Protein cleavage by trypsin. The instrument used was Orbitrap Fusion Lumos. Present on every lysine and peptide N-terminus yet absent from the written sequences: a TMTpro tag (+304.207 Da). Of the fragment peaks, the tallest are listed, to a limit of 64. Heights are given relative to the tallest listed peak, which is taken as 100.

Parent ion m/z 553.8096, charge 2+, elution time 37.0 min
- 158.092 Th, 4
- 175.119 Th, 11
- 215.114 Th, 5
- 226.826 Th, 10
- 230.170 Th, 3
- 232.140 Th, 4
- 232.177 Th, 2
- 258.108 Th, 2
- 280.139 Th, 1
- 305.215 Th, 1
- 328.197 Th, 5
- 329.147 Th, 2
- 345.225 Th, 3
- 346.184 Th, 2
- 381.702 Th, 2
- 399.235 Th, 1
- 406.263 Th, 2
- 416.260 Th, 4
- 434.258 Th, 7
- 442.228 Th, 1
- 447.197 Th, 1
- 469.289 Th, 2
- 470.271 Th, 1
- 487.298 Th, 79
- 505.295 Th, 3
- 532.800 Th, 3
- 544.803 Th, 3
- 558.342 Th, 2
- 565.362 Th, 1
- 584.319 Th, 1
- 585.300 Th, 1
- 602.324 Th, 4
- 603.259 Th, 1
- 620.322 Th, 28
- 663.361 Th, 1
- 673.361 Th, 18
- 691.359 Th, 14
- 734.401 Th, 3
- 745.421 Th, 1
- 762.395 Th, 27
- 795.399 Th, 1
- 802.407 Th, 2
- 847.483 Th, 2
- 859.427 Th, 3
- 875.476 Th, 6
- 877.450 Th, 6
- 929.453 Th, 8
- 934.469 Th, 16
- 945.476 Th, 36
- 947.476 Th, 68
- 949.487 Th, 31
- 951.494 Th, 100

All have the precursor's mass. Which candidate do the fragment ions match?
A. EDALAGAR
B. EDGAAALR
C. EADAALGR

Result: C, EADAALGR. b and y ions matched to peaks: 6 for A, 4 for B and 13 for C.

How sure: firm
Labelled peaks:
175.119 → y1
232.140 → y2
345.225 → y3
416.260 → y4
487.298 → y5
602.324 → y6
673.361 → y7
434.258 → b1
505.295 → b2
620.322 → b3
691.359 → b4
762.395 → b5
875.476 → b6
158.092 → y1-NH3
215.114 → y2-NH3
328.197 → y3-NH3
399.235 → y4-NH3
470.271 → y5-NH3
584.319 → y6-H2O
585.300 → y6-NH3
406.263 → a1
663.361 → a4
734.401 → a5
847.483 → a6
544.803 → precursor-H2O++
258.108 → internal ADA
329.147 → internal ADAA
305.215 → whole tag